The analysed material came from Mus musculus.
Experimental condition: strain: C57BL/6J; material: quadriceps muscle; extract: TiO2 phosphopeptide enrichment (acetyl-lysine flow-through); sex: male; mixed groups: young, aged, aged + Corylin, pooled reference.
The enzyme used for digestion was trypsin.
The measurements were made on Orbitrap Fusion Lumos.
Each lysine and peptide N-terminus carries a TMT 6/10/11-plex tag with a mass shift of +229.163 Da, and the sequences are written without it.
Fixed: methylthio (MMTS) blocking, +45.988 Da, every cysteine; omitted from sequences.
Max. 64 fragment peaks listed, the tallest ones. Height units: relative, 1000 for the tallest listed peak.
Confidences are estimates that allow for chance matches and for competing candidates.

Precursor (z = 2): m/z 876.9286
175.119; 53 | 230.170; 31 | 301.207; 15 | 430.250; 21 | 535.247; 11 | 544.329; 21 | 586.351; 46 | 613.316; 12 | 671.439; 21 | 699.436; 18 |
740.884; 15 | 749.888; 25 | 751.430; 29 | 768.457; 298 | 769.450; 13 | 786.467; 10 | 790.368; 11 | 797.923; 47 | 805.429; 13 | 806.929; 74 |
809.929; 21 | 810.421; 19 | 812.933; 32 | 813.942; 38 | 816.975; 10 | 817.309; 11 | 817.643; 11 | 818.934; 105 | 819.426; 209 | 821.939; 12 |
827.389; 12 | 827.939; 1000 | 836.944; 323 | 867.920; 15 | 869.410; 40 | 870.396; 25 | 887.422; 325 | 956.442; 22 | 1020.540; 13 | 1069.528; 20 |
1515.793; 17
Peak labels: y1 175.119; y5 535.247; y8 790.368; y9 887.422; b1 301.207; b2 430.250; b3 586.351; b4 699.436; y9-18 869.410; y9-17 870.396; y10-98 956.442; y11-98 1069.528; y12-98^2 613.316; b5-98 768.457; b13-98^2 740.884; a4 671.439; precursor-98^2 827.939; precursor-18^2 867.920; whole tag 230.170
Candidates, best first:
1. AERLS[+79.9663]PPASSGSER | 99%
Elemental formula: C66[13C]4H119N21[15N]O28P
Calculated monoisotopic mass: 1751.8406 Da
Backbone bonds with an ion: 8 of 13
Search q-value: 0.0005
Protein: Carbohydrate-responsive element-binding protein (Mlxipl, Q99MZ3)
Protein positions: 610-623
Order not fixed by the main ion series: P7-S9, S10-E13